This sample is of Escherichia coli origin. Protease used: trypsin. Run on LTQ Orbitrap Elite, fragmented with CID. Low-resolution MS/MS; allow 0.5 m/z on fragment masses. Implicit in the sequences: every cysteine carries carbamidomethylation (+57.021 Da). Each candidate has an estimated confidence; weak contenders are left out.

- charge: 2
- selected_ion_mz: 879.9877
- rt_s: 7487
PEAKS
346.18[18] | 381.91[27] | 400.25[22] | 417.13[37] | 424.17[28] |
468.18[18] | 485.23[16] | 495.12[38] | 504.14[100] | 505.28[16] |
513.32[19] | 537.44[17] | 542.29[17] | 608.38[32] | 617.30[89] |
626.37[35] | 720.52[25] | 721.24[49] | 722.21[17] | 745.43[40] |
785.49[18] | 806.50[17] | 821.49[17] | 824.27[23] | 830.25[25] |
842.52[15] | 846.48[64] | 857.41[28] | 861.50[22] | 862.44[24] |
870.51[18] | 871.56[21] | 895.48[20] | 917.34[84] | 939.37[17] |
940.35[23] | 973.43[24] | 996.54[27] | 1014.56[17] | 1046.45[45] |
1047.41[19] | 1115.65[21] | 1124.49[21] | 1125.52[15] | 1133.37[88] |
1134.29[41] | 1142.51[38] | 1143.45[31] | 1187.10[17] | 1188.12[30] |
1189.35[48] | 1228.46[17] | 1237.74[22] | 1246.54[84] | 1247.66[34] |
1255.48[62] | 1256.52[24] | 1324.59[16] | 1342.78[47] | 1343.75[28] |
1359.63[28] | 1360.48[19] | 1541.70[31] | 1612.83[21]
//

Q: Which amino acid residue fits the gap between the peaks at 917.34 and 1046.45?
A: A gap of 129.11 fits glutamate (E), residue mass 129.04.

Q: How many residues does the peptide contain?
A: Peptide length = 18 residues.

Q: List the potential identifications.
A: ASAGLIISEATQISAQAK
Posterior probability: 99%
Other contenders: none

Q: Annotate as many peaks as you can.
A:
y3 346.18
y4 417.13
y5 504.14
y6 617.30
y7 745.43
y8 846.48
y9 917.34
y10 1046.45
y11 1133.37
y12 1246.54
y13 1359.63
b5 400.25
b6 513.32
b7 626.37
b11 1014.56
b12 1142.51
b13 1255.48
b16 1541.70
b17 1612.83
b6-18 495.12
b9-18 824.27
b10-18 895.48
b12-18 1124.49
b14-18 1324.59
a6 485.23
y5 iso1 505.28
y10 iso1 1047.41
y11 iso1 1134.29
b12 iso1 1143.45
y12 iso1 1247.66
b13 iso1 1256.52
y13 iso1 1360.48

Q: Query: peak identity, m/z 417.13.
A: m/z 417.13: y4, the last 4 residues (AQAK), charge 1+.

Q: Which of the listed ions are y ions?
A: y3, y4, y5, y6, y7, y8, y9, y10, y11, y12 and y13.

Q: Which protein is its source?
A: N-ethylmaleimide reductase (nemA, P77258), residues 50 to 67.

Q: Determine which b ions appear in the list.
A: b5, b6, b7, b11, b12, b13, b16 and b17.